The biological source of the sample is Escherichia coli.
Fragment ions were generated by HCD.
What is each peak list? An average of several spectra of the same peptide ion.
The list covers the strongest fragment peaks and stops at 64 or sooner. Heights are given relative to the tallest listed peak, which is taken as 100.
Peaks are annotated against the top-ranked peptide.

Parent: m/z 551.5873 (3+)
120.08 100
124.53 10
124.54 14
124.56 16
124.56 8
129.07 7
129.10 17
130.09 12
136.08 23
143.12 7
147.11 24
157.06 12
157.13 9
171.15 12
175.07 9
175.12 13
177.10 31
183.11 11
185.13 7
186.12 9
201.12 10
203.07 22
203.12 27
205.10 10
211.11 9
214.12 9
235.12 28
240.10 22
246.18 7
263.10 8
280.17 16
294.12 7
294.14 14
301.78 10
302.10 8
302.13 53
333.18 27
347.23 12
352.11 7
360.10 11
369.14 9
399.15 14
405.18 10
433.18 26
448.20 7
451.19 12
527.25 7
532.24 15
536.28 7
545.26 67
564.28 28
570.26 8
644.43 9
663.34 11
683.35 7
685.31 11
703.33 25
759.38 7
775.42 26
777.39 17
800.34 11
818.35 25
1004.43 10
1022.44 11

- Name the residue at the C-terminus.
  Lysine (K).

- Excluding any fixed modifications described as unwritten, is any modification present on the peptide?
  Negative.

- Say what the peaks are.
  immonium F (120.08), y1-H2O (129.10), y1-NH3 (130.09), y1 (147.11), a2 (175.07), internal-GF-CO (177.10), b2 (203.07), internal-GF (205.10), internal-FD (263.10), internal-DGE (302.10), b3 (302.13), y3 (333.18), internal-PDGE (399.15), a4 (405.18), b4 (433.18), y4 (448.20), y5-H2O (527.25), b5 (532.24), y5 (545.26), y7-H2O (685.31), y7 (703.33), y8-H2O (800.34), y8 (818.35), y10-H2O (1004.43), y10 (1022.44)

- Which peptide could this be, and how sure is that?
  SDVMVVGFDGTPDGEK (99%)